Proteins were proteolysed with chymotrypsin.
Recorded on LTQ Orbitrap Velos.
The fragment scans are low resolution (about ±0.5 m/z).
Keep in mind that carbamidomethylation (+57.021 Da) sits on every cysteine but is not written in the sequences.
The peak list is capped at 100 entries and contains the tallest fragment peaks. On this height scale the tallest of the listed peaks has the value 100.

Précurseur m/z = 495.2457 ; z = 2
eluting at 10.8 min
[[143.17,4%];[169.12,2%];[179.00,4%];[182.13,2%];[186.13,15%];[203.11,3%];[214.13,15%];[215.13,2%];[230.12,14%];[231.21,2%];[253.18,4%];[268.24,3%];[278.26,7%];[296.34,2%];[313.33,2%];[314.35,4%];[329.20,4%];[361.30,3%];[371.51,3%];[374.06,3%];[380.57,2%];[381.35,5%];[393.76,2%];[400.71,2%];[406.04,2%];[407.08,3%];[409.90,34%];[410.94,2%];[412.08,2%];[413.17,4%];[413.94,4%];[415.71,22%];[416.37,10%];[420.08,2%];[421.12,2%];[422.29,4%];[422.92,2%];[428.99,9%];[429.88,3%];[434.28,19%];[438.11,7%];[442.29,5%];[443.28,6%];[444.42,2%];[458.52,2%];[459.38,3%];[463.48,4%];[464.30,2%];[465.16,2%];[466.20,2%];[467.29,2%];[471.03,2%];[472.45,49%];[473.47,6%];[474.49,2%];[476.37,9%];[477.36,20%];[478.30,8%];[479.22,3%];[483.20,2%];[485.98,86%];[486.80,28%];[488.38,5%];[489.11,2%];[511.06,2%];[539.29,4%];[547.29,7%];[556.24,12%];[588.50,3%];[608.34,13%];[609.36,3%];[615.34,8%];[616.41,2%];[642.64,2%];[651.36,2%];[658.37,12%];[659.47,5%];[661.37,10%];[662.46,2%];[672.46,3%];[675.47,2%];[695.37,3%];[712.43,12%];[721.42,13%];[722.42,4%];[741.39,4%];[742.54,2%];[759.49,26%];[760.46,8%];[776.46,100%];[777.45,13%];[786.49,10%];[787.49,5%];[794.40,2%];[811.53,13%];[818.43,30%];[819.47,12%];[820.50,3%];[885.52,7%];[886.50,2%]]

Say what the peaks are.
179.00 -> y1; 186.13 -> a2; 214.13 -> b2; 278.26 -> y2; 329.20 -> b3; 434.28 -> y3; 443.28 -> b4; 444.42 -> b4 iso1; 485.98 -> precursor-18^2+; 539.29 -> b5-17; 547.29 -> y4; 556.24 -> b5; 661.37 -> y5; 662.46 -> y5 iso1; 695.37 -> b6-17; 712.43 -> b6; 776.46 -> y6; 777.45 -> y6 iso1; 811.53 -> b7

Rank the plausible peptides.
NVDNIRVC - 0.99

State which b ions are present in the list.
b2, b3, b4, b5, b6 and b7.

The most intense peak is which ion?
m/z 776.46 corresponds to y6, i.e. the last 6 residues (DNIRVC), charge 1+.

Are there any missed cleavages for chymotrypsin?
Missed sites: 0.

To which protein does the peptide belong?
T-complex protein 1 subunit theta (CCT8, P50990), residues 198 to 205.